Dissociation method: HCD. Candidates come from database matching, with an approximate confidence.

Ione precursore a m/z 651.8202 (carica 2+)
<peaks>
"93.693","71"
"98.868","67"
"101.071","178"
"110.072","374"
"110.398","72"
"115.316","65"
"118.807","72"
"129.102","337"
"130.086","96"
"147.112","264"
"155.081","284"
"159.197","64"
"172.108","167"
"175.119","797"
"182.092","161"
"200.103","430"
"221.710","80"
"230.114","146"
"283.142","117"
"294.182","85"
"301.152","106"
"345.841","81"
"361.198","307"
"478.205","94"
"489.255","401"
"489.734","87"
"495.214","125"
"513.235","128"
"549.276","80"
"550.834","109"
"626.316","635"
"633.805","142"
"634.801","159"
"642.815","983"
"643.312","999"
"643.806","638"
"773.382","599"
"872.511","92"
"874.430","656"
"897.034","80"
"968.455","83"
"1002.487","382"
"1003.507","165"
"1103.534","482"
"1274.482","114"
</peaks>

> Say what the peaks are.
y1: 175.119
y2: 361.198
y3: 489.255
y4: 626.316
y5: 773.382
y6: 874.430
y7: 1002.487
y8: 1103.534
b2: 200.103
b3: 301.152
b2-18: 182.092
b3-18: 283.142
b5-17: 513.235
a1: 101.071
a2: 172.108
prec-18^2: 642.815
prec-17^2: 643.312
int(TQ): 230.114
imm. H: 110.072

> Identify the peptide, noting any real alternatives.
QATQTFHQWR (99%)

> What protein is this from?
Protein enabled homolog (ENAH, Q8N8S7), residues 72 to 81.

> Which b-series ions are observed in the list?
b2 and b3.

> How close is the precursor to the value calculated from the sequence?
Using the theoretical m/z of 651.8205, one obtains an error of -0.5 ppm.